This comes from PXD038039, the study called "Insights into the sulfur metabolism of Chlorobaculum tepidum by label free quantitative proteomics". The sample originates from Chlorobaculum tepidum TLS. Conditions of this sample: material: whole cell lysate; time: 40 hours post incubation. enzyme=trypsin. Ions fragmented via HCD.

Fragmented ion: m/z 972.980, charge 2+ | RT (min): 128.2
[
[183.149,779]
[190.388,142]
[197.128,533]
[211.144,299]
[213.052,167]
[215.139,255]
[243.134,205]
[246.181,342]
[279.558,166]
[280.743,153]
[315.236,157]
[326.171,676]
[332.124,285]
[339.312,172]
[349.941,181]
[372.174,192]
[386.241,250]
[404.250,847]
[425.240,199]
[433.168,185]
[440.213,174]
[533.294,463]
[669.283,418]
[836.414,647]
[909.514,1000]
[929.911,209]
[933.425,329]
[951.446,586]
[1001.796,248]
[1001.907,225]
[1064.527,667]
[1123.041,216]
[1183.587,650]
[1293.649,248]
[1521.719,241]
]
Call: VPLDNNDLIDTW[Oxidation]EGTVK - favoured, 75%
Peak annotations:
197.13 b2
246.18 y2
326.17 int. PLD
386.24 y4-H2O
404.25 y4
425.24 b4
440.21 int. PLDN
533.29 y5
669.28 int. PLDNND
836.41 y7
933.43 y8-H2O
951.45 y8
1064.53 y9